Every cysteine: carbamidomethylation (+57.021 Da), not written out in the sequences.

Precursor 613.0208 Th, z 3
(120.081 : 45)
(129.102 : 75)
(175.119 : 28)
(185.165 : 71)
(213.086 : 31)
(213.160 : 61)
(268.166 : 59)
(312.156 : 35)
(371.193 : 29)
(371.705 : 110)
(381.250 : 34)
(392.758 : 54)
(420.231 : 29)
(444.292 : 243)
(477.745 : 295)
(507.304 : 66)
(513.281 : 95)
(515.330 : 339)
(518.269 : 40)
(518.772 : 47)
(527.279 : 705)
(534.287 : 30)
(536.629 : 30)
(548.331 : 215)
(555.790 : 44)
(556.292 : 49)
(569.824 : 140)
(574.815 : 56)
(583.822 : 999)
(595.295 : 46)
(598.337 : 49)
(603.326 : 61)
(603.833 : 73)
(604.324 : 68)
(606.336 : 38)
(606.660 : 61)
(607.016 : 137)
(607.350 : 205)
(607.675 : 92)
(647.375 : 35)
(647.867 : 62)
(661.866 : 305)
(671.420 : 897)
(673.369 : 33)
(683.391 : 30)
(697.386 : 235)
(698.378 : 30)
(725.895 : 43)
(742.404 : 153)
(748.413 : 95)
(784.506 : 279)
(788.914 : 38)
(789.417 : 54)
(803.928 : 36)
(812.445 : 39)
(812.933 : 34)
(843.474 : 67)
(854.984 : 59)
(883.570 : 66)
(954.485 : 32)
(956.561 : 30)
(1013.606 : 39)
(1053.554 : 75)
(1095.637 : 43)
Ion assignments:
y1 +R	175.119
y4 +GLV	444.292
y5 +A	515.330
y7 +GV	671.420
y8 +L	784.506
y8^2	392.758
y9 +V	883.570
y11^2 +PD	548.331
y16^2	854.984
b6	742.404
b6^2	371.705
b7^2 +P	420.231
b8 +D	954.485
b8^2	477.745
b9 +V	1053.554
b9^2	527.279
b10^2 +L	583.822
b12^2 +GV	661.866
b13^2 +A	697.386
b14^2 +G	725.895
b9-H2O^2	518.269
b10-H2O^2	574.815
b11-H2O^2	603.326
parent-H2O^3	607.016
parent-NH3^3	607.350
VL-CO internal	185.165
PD internal	213.086
VL internal	213.160
PDV internal	312.156
b9-H2O^2 isotope	518.772
b11-H2O^2 isotope	603.833
What it could be: {"KPRCSLPDVLGVAGLVR": 0.99}
Modifications: only the fixed ones; Chemical formula: C80H141N25O22S; Monoisotopic mass: 1836.0404 Da; Mass error: +0.1 ppm; Explained intensity: 78%; Backbone bonds with an ion: 10 of 16; Measured neutral mass: 1836.041 Da

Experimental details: Sample details: run type: standard. Spectra were acquired by HCD fragmentation. Source: synthetic peptides.